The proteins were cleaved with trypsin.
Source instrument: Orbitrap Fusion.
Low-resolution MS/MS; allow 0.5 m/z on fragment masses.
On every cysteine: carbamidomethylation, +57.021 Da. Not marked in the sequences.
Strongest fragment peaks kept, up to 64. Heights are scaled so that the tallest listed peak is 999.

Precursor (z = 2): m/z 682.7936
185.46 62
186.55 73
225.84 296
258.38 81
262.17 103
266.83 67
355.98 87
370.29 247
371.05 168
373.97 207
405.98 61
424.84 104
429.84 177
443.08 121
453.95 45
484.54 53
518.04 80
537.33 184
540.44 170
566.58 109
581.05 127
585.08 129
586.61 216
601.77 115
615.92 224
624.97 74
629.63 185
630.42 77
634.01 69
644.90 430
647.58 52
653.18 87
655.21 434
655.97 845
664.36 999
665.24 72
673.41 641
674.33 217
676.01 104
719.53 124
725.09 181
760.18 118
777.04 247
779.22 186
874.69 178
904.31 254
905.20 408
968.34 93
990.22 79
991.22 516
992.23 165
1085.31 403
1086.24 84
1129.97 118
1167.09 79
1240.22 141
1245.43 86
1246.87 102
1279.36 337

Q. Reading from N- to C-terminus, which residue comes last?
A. K = lysine.

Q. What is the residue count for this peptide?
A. 13 residues.

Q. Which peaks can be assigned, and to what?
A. 262.17 -> y_2 +DK, 673.41 -> y_6, 760.18 -> y_7 +S, 904.31 -> y_9 +GS, 991.22 -> y_10 +S, 373.97 -> b_3 +EDE, 518.04 -> b_5 +SG, 779.22 -> b_8 +SSS, 355.98 -> b_3-H2O, 443.08 -> b_4-H2O, 1085.31 -> b_11-H2O, 674.33 -> y_6 isotope, 992.23 -> y_10 isotope, 1086.24 -> b_11-H2O isotope

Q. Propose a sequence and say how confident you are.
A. EDESGSSSPQVDK
Probability correct: 99%